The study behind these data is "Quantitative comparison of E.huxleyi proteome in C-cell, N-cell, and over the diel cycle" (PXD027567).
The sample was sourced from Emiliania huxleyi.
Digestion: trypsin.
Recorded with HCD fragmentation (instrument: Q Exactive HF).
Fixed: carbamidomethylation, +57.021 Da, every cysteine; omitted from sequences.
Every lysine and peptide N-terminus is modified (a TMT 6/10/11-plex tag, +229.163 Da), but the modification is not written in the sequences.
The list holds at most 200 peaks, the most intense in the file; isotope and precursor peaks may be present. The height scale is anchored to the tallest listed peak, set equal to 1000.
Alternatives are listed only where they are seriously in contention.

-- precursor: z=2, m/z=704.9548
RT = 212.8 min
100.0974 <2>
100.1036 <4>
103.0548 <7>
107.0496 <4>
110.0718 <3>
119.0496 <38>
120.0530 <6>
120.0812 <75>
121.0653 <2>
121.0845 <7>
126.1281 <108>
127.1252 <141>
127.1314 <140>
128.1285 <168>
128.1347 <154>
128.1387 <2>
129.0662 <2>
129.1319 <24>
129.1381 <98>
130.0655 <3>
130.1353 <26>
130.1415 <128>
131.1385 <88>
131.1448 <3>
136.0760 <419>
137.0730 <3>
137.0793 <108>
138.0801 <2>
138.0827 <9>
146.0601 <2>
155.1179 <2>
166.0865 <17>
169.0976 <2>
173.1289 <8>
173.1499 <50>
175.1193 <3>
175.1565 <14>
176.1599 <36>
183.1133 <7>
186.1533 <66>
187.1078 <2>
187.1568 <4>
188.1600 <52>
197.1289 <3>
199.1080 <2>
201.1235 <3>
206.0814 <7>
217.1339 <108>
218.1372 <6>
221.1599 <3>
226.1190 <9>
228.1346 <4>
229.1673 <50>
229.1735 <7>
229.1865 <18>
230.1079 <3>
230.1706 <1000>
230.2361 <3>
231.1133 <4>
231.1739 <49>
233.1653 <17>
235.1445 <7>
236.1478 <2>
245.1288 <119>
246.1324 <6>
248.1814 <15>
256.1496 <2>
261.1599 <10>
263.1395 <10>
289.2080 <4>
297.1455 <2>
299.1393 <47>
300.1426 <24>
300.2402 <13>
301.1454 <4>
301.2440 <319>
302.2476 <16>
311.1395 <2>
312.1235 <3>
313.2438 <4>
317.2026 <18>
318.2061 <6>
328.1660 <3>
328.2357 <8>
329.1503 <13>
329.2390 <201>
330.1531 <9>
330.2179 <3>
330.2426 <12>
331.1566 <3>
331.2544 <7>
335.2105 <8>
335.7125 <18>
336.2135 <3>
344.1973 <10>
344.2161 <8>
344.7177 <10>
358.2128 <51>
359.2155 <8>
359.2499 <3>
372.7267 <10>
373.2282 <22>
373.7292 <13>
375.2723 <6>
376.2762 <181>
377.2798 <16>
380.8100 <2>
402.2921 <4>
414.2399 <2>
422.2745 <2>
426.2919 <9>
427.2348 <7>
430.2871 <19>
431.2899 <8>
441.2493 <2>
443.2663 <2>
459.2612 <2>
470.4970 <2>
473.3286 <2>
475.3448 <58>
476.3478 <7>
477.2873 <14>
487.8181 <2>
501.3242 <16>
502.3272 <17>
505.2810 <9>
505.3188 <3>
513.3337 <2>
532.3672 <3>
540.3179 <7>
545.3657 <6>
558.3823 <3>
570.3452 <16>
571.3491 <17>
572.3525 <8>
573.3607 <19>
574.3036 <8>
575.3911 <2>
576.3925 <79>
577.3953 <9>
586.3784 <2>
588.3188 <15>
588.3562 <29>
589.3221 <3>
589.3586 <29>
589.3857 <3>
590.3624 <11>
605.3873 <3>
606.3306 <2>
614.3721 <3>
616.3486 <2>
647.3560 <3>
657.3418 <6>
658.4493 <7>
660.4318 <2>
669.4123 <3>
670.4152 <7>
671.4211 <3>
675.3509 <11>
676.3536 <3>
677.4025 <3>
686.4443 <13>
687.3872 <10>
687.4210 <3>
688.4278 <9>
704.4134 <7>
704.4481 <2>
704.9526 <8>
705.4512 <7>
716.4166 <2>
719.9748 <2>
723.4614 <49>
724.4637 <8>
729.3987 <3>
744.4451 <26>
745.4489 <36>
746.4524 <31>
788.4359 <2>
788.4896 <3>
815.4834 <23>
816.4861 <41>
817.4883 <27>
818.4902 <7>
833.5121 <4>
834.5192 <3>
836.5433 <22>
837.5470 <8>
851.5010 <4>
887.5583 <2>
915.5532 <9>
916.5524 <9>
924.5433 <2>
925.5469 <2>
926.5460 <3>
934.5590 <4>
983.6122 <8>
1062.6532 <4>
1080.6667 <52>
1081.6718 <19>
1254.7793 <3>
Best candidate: VPFLFTVK (confidence 99%)
PTMs: only the fixed ones
Elemental formula: C65[13C]8H115N11[15N]2O14
Monoisotopic mass: 1407.8896 Da
Precursor error: +3.9 ppm
Matched intensity: 61%
Bond coverage: 7 of 7
Taxon: Emiliania huxleyi
Ion assignments: imm. F = 120.0812 | imm. F 13C = 121.0845 | reporter = 126.1281 | reporter = 127.1252 | reporter = 127.1314 | reporter = 128.1285 | reporter = 128.1347 | reporter = 128.1387 | reporter = 129.1319 | reporter = 129.1381 | reporter = 130.1353 | reporter = 130.1415 | reporter = 131.1385 | reporter = 131.1448 | intact tag = 230.1706 | intact tag 13C = 231.1739 | a1 = 301.2440 | a1 13C = 302.2476 | b1 = 329.2390 | b1 13C = 330.2426 | PFL internal = 358.2128 | PFL internal 13C = 359.2155 | y1-NH3 = 359.2499 | y1 = 376.2762 | y1 13C = 377.2798 | b2 = 426.2919 | y2 = 475.3448 | y2 13C = 476.3478 | PFLF internal = 505.2810 | a3 = 545.3657 | y3-H2O = 558.3823 | b3 = 573.3607 | y3 = 576.3925 | y3 13C = 577.3953 | PFLFT internal = 606.3306 | a4 = 658.4493 | b4 = 686.4443 | parent^2 = 704.9526 | y4-H2O = 705.4512 | y4 = 723.4614 | y4 13C = 724.4637 | b5 = 833.5121 | b5 13C = 834.5192 | y5 = 836.5433 | y5 13C = 837.5470 | b6 = 934.5590 | y6 = 983.6122 | y7-H2O = 1062.6532 | y7 = 1080.6667 | y7 13C = 1081.6718